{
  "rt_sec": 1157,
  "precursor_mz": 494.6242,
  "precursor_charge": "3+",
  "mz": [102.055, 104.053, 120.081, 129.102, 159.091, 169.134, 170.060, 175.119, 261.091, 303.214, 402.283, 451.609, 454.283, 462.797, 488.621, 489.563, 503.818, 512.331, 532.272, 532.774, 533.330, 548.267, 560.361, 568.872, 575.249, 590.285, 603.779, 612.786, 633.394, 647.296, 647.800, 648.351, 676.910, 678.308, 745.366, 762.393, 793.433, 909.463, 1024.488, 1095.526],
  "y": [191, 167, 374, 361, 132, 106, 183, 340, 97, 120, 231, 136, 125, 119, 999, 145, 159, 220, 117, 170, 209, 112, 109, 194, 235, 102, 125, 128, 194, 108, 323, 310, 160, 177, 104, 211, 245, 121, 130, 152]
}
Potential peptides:
* ESELVLRVPQRR: 99%
Elemental formula: C63H112N22O19 | Calculated mass: 1480.8474 Da | Mass error: +2.3 ppm | Matched intensity: 37% | Cleavages seen: 6 of 11 | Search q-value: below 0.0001 | Protein match: Efflux transporter, RND family, MFP subunit (Amuc_1939, B2UNN6) | Location: 154-165 | Taxon: Akkermansia muciniphila | Neutral mass: 1480.851 Da | Stretches of unproven order: L6-R11
Peak identities: a1 102.055, y1 175.119, y11+++ 451.609, y7-NH3++ 454.283, y7++ 462.797, parent-H2O+++ 488.621, y8-NH3++ 503.818, y8++ 512.331, y9-NH3++ 560.361, y9++ 568.872, y10++ 633.394, y11++ 676.910
Another precursor seems to contribute: KMEADFNDMVKR [z=3] - y2 303.214, y3 402.283, b5 575.249, y5 648.351, y6 762.393, y7 909.463, y8 1024.488, y9 1095.526

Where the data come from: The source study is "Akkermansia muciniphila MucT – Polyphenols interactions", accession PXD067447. The sample under study is from Akkermansia muciniphila ATCC BAA-835. Recorded for this sample: strain: MucT (ATCC BAA-835); material: cells; medium: basal medium; treatment: vehicle control; time: 21 h. For digestion, trypsin was used. Mass spectrometer: Orbitrap Exploris 480. Fragmentation method: HCD.